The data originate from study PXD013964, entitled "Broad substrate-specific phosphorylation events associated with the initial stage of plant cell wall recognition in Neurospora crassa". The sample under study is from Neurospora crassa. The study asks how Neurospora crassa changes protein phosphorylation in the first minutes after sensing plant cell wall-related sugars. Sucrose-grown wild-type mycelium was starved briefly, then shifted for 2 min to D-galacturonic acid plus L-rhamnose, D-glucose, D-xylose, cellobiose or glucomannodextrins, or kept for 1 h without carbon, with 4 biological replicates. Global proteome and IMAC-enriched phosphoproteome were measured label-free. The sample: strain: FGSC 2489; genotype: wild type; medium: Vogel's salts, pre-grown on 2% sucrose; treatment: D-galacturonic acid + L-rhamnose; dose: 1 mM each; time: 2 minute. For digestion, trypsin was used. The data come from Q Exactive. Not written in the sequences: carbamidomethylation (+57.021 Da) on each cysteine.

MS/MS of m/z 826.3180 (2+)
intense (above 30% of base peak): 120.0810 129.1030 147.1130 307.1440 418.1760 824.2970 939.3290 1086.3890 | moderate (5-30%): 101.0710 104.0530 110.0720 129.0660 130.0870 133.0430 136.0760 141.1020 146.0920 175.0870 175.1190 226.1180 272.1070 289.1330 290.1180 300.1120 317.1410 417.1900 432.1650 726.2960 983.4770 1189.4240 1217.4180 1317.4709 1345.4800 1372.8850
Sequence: CRDYNDDFMQCK, confident
Modifications: only the fixed ones; Formula: C66H98N20O24S3; Mass error: -0.6 ppm; Matched intensity: 85%; Backbone bonds with an ion: 8 of 11; From protein: NADH-ubiquinone oxidoreductase 20.8 kDa subunit (B1O14.280, P21976); Order not fixed by the main ion series: C1-R2, Y4-D6
What each peak is: 147.1130 is y1 +K, 307.1440 is y2 +C, 317.1410 is b2 +CR, 432.1650 is b3 +D, 824.2970 is b6 +YND, 939.3290 is b7 +D, 1086.3890 is b8 +F, 1217.4180 is b9 +M, 1345.4800 is b10 +Q, 129.1030 is y1-H2O, 130.0870 is y1-NH3, 289.1330 is y2-H2O, 290.1180 is y2-NH3, 417.1900 is y3-H2O, 418.1760 is y3-NH3, 1317.4709 is y10-H2O, 300.1120 is b2-NH3, 133.0430 is a1, 101.0710 is imm. Q, 104.0530 is imm. M, 120.0810 is imm. F, 136.0760 is imm. Y